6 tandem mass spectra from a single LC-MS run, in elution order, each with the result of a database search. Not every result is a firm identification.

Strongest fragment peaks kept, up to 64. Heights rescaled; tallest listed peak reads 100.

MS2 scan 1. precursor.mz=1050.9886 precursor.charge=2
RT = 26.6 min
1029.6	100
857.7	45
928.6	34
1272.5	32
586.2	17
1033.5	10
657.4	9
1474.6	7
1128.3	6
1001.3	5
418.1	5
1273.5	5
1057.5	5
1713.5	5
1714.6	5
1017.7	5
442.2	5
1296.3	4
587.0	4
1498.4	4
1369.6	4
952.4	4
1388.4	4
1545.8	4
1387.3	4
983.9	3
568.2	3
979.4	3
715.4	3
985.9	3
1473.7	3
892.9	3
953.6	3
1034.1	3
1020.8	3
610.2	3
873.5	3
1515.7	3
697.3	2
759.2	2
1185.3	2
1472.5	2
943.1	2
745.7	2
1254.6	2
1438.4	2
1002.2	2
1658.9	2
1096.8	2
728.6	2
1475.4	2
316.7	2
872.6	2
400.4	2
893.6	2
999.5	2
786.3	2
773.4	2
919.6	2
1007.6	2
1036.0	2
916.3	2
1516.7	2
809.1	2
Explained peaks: y4 = 418.1, y6 = 586.2, y7 = 715.4, y8 = 786.3, y9 = 873.5, y11 = 1057.5, y13 = 1272.5, y15 = 1474.6, y16 = 1545.8, y18²⁺ = 857.7, y19²⁺ = 892.9, y20²⁺ = 928.6, y21²⁺ = 985.9, b10 = 916.3, b16 = 1515.7, y6-H2O = 568.2, y13-H2O = 1254.6, b16-NH3 = 1498.4, y6 isotope = 587.0, y13 isotope = 1273.5, b16 isotope = 1516.7
Peptide matches:
1. [Carbamyl]-SDAAPAASDSKPSSAEPAPSSK (confidence 85%)
Chemical formula: C85H137N25O37; Calculated monoisotopic mass: 2099.9607 Da; Precursor error: +0.9 ppm

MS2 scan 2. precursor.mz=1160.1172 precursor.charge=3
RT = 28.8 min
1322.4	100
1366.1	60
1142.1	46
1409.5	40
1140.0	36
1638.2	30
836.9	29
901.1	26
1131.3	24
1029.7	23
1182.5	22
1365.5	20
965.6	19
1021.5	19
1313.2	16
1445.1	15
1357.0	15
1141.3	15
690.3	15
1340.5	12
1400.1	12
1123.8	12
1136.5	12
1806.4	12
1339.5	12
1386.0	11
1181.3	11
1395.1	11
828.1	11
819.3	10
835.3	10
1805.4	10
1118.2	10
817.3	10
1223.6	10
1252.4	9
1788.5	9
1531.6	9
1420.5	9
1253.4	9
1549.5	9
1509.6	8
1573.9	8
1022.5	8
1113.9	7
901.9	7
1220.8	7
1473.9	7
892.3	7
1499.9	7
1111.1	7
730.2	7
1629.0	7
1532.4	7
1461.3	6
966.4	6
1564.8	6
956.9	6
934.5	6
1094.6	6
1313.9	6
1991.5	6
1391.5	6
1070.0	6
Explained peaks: y7 = 690.3, y8 = 819.3, y9 = 934.5, y10 = 1021.5, y11 = 1181.3, y12 = 1252.4, y13 = 1339.5, y16²⁺ = 836.9, y17²⁺ = 901.1, y18²⁺ = 965.6, y19²⁺ = 1029.7, y20²⁺ = 1094.6, y22²⁺ = 1223.6, y24²⁺ = 1322.4, y25²⁺ = 1366.1, y26²⁺ = 1409.5, y27²⁺ = 1445.1, b10 = 835.3, b15 = 1420.5, b16 = 1549.5, b22²⁺ = 1113.9, b27²⁺ = 1395.1, b29²⁺ = 1473.9, b30²⁺ = 1509.6, b31²⁺ = 1573.9, b32²⁺ = 1638.2, y25-H2O²⁺ = 1357.0, b9-H2O = 730.2, b10-H2O = 817.3, b16-H2O = 1531.6, b27-H2O²⁺ = 1386.0, b31-H2O²⁺ = 1564.8, b32-H2O²⁺ = 1629.0, y10 isotope = 1022.5, y12 isotope = 1253.4, b16-H2O isotope = 1532.4
Peptide matches:
1. EGGGDSSASSPTEEEQ[Deamidated]EQGEM[Oxidation]SAC[Carbamidomethyl]SDEGTAQEGK (confidence 75%)
2. EGGGDSSASSPTEEEQEQ[Deamidated]GEM[Oxidation]SAC[Carbamidomethyl]SDEGTAQEGK (confidence 10%)
Same sequence; the site is what is uncertain.

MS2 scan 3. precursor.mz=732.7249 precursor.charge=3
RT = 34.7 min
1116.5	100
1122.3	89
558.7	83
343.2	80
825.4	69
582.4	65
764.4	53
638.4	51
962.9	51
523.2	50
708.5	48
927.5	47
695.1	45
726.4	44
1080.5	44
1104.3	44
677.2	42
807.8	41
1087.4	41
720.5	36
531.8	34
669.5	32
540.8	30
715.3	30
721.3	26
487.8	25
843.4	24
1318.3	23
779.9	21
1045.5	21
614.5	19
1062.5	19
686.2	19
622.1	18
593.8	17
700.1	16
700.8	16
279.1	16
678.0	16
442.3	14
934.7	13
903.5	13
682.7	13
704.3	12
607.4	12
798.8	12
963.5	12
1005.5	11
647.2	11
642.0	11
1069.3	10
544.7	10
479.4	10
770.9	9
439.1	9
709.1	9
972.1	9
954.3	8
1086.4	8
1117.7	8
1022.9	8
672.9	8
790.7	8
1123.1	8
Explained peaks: y3 = 343.2, y6 = 582.4, y7 = 669.5, y8 = 726.4, y9 = 825.4, y12 = 1080.5, y12²⁺ = 540.8, y15²⁺ = 647.2, y16²⁺ = 682.7, y18²⁺ = 779.9, b4 = 439.1, b6 = 638.4, b9 = 903.5, b10²⁺ = 487.8, b11 = 1045.5, b11²⁺ = 523.2, b12 = 1116.5, b12²⁺ = 558.7, b13²⁺ = 607.4, b15²⁺ = 686.2, b17²⁺ = 764.4, b18²⁺ = 807.8, b21²⁺ = 927.5, b14-H2O²⁺ = 642.0, b12 isotope = 1117.7
Peptide matches:
1. [Carbamyl]-RAPAAQPPAAAAPSAVGSPAAAPR (confidence 60%)

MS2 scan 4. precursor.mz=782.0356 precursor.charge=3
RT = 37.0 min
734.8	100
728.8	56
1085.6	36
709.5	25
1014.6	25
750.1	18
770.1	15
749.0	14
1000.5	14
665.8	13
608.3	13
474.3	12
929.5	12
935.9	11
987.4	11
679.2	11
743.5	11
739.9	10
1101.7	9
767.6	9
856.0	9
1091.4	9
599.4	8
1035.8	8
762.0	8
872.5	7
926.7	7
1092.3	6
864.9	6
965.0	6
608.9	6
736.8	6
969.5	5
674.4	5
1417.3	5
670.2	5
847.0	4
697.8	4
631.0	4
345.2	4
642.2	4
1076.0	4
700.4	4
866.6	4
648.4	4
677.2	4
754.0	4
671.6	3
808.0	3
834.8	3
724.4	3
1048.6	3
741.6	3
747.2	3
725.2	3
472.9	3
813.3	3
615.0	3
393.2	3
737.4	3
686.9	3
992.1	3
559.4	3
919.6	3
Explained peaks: y3 = 345.2, y4 = 474.3, y7²⁺ = 393.2, y8 = 872.5, y9 = 987.4, y21²⁺ = 1101.7, y21³⁺ = 734.8, b13²⁺ = 679.2, b14²⁺ = 736.8, b18²⁺ = 935.9, b19²⁺ = 1000.5, b21²⁺ = 1085.6, y9-H2O = 969.5
Peptide matches:
1. [Carbamyl]-VPKDEQGSAADSEDSPTIEAVR (confidence 75%)

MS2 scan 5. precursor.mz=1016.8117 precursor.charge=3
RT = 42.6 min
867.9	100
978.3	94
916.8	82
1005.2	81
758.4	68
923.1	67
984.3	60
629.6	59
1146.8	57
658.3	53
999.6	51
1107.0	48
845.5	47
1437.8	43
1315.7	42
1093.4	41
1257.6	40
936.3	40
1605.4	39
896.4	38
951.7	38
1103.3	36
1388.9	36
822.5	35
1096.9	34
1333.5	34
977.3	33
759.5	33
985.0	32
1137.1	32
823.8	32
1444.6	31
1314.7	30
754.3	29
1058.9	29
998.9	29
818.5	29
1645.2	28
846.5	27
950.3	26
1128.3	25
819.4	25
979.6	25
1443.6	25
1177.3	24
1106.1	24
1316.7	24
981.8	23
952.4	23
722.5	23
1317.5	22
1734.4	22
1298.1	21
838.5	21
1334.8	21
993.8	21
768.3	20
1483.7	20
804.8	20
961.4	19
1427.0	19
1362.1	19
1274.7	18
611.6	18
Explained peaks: y7 = 758.4, y8 = 845.5, y12 = 1257.6, y12²⁺ = 629.6, y13 = 1314.7, y14 = 1443.6, y14²⁺ = 722.5, y16²⁺ = 822.5, y18²⁺ = 936.3, y21²⁺ = 1106.1, b8 = 838.5, b11 = 1177.3, b16²⁺ = 867.9, b17²⁺ = 896.4, b20²⁺ = 1058.9, b28²⁺ = 1437.8, b15-H3PO4²⁺ or b14²⁺ = 754.3, p-H3PO4³⁺ = 984.3, y7 isotope = 759.5, y8 isotope = 846.5
Peptide matches:
1. SPGS[Phospho]N[Deamidated]SKVPEIEVTVEGPNNSSPQTSAVR (confidence 80%)

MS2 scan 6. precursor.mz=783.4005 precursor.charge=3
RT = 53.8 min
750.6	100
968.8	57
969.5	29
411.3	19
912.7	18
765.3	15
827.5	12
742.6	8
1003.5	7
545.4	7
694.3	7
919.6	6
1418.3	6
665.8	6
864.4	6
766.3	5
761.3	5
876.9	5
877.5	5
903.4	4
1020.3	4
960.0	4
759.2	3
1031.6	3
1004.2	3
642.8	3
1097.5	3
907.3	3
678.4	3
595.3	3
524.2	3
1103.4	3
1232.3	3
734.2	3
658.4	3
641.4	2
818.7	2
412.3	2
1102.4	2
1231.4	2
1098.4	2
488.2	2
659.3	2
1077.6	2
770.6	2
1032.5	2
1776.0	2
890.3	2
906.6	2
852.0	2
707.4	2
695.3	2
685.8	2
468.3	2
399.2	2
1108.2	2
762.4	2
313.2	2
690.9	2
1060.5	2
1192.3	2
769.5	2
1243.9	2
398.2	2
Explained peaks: y3 = 411.3, y4 = 524.2, y5 = 595.3, y6 = 694.3, y7 = 765.3, y8 = 864.4, b12²⁺ = 642.8, b14²⁺ = 742.6, b16²⁺ = 827.5, b17²⁺ = 876.9, b18²⁺ = 912.7, b19²⁺ = 968.8, y3-H3PO4 = 313.2, b19-H2O²⁺ = 960.0, b20-H3PO4²⁺ = 1003.5, p-H3PO4³⁺ = 750.6, y3 isotope = 412.3, y6 isotope = 695.3
Peptide matches:
1. DVEDSLPIKESAQAVAVALS[Phospho]PK isolated at M+1 (confidence 99%)
Chemical formula: C99H168N25O38P; Calculated monoisotopic mass: 2346.1720 Da

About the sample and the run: Sample organism: Mus musculus. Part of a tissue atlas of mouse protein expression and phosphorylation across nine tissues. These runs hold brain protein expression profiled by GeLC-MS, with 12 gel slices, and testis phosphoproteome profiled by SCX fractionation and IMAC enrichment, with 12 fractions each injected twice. Sample conditions: run type: fraction series; material: testis; extract: phosphopeptides, SCX-IMAC enrichment; fraction: 6. Proteolysis was carried out with trypsin. Instrument: LTQ Orbitrap, CID. Fragment tolerance: 0.5 m/z.